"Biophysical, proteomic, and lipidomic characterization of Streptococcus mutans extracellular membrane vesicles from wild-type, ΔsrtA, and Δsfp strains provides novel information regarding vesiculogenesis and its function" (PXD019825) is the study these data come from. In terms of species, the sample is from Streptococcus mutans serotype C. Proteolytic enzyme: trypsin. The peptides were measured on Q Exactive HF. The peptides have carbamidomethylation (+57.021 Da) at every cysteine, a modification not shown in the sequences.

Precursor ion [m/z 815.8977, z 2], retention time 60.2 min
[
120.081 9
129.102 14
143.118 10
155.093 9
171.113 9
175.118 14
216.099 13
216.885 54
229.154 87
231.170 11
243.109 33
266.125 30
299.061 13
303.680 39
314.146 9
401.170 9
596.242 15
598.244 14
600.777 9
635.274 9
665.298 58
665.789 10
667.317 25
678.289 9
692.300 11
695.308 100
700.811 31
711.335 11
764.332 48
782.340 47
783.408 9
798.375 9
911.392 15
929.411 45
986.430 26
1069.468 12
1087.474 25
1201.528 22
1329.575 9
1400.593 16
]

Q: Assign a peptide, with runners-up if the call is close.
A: HQDTNVSFGTNQAVL - 99%

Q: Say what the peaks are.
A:
120.081 → immonium F
143.118 → AV-28 internal
171.113 → AV internal
216.099 → TN internal
231.170 → y2
243.109 → NQ internal
266.125 → b2
314.146 → NQA internal
596.242 → b5
665.298 → b12^2+
667.317 → a6
678.289 → b6-17
692.300 → b13-17^2+
695.308 → b6
700.811 → b13^2+
764.332 → b7-18
782.340 → b7
911.392 → b8-18
929.411 → b8
986.430 → b9
1069.468 → b10-18
1087.474 → b10
1201.528 → b11
1329.575 → b12
1400.593 → b13

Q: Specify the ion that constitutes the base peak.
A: At m/z 695.308 the ion is b6, which denotes the first 6 residues (HQDTNV), charge 1+.

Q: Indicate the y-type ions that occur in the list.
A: y2.

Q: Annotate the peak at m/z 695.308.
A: m/z 695.308 is identified as b6, representing the first 6 residues (HQDTNV), charge 1+.